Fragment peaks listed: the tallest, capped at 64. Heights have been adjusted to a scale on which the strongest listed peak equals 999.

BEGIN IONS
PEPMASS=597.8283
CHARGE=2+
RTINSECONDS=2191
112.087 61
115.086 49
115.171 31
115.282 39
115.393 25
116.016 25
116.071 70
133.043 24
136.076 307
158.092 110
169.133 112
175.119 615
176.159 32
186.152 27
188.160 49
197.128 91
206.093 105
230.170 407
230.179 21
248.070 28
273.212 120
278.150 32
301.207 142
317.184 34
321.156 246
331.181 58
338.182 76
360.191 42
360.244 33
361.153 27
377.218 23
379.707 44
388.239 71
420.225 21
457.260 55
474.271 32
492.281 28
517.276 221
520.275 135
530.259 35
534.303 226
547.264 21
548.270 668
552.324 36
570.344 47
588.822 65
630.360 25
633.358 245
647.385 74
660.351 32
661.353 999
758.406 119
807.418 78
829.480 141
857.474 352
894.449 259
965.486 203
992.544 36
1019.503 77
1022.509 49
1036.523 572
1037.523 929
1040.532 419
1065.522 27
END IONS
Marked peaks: {"661.35": "b4", "548.27": "b3", "175.12": "y1", "230.17": "whole tag", "857.47": "b6", "136.08": "Y immonium", "894.45": "y7", "321.16": "y2-NH3", "633.36": "a4", "534.30": "y4", "517.28": "y4-NH3", "301.21": "b1", "829.48": "a6", "520.28": "a3", "273.21": "a1", "758.41": "b5", "169.13": "internal-PV-CO", "158.09": "y1-NH3", "197.13": "internal-PV", "807.42": "y6", "338.18": "y2", "647.39": "y5", "388.24": "b2", "588.82": "prec-H2O^2", "112.09": "R-NH3 immonium", "360.19": "internal-PVY", "530.26": "b3-H2O", "360.24": "a2", "248.07": "internal-SC(+57.02)", "361.15": "internal-SC(+57.02)L", "630.36": "y5-NH3", "133.04": "C(cam) immonium", "420.23": "y3-NH3"}
Top hit: (+229.16)-ASC(+57.02)LPVYR
Match confidence: 99%
Modifications: a TMT 6/10/11-plex tag on the N-terminus and carbamidomethylation on C3
Chemical formula: C50[13C]4H88N13[15N]O14S
Precursor mass error: -0.8 ppm
Matched intensity: 66%
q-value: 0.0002
From protein: Sarcosine dehydrogenase, mitochondrial (Sardh, Q99LB7)
Taxon: Mus musculus
Order taken from the database: none

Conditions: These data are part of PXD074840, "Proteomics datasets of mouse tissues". In terms of species, the sample is from Mus musculus. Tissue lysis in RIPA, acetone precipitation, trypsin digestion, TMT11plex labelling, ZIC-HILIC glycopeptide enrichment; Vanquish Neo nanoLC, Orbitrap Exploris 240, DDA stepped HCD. Sample details: strain: C57BL/6N; sex: male and female mixed in TMT set. The sample was digested using trypsin. MS instrument: Orbitrap Exploris 240 | fragmentation: HCD.